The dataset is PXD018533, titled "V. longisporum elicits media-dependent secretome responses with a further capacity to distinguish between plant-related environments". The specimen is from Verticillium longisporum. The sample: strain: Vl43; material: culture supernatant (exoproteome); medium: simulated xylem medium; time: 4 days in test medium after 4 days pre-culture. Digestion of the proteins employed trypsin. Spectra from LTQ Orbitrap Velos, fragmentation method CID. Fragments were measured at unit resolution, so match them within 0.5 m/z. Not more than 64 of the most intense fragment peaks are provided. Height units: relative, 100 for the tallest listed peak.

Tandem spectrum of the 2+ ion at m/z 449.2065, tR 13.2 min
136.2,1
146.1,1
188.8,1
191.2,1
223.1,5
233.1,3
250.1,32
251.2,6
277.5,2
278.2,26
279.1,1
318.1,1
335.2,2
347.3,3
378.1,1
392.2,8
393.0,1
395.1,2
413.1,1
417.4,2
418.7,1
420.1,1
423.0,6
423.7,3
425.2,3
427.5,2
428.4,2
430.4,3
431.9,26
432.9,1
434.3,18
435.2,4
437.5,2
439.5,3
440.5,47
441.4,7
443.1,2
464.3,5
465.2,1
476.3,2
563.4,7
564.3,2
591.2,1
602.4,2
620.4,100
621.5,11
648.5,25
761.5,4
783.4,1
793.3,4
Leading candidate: NYGQ[Deamidated]STAR [0.99]
Molecular formula: C36H56N12O15; Monoisotopic mass: 896.3988 Da; Explained intensity: 67%; Backbone bonds with an ion: 5 of 7; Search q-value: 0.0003; Precursor neutral mass: 896.398 Da; Residues whose order the peaks leave open: T6-R8
Fragment assignments:
250.1: a2
278.2: b2
335.2: b3
347.3: y3
392.2: y7^2
434.3: y4
435.2: y4+i
440.5: p-18^2
464.3: b4
465.2: b4+i
563.4: y5
564.3: y5+i
620.4: y6
621.5: y6+i